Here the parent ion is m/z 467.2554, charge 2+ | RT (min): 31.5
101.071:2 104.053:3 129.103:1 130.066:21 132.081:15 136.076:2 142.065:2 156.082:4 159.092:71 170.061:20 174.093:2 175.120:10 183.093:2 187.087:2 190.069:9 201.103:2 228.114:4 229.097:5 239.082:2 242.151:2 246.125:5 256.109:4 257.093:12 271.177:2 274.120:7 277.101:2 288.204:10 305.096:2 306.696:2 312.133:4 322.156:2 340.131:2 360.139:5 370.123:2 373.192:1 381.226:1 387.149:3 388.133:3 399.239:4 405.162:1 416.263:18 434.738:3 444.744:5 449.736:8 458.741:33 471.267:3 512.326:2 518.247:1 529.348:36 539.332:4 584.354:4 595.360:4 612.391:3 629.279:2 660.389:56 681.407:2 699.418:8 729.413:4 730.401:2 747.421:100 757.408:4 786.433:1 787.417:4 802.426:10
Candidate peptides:
  WSMLQIR - 99%
PTMs: none; Chemical formula: C42H68N12O10S; Error: +6.5 ppm; Source protein: glycogen phosphorylase (DVU_2349, Q729K1); Observed mass: 932.496 Da; Order taken from the database: none
Assigned peaks: 747.421 = y6, 159.092 = W immonium, 660.389 = y5, 529.348 = y4, 458.741 = precursor-NH3²⁺, 416.263 = y3, 175.120 = y1, 288.204 = y2, 274.120 = b2, 246.125 = a2, 399.239 = y3-NH3, 256.109 = b2-H2O, 729.413 = y6-H2O, 104.053 = M immonium, 387.149 = b3-H2O, 512.326 = y4-NH3, 271.177 = y2-NH3, 242.151 = internal LQ, 730.401 = y6-NH3, 101.071 = Q immonium, 629.279 = b5-NH3, 373.192 = internal MLQ, 405.162 = b3, 518.247 = b4

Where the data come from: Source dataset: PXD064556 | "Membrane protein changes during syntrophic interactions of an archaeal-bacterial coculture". Organisms in this study: Nitratidesulfovibrio vulgaris str. Hildenborough and Methanococcus maripaludis S2. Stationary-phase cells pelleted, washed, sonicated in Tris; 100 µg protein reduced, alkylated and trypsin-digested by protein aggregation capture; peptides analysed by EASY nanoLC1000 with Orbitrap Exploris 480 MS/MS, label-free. Experimental condition: material: whole cells; medium: CCMA medium, anaerobic, 37 °C; time: stationary phase. Proteolysis: trypsin. Acquired on Orbitrap Exploris 480 with HCD.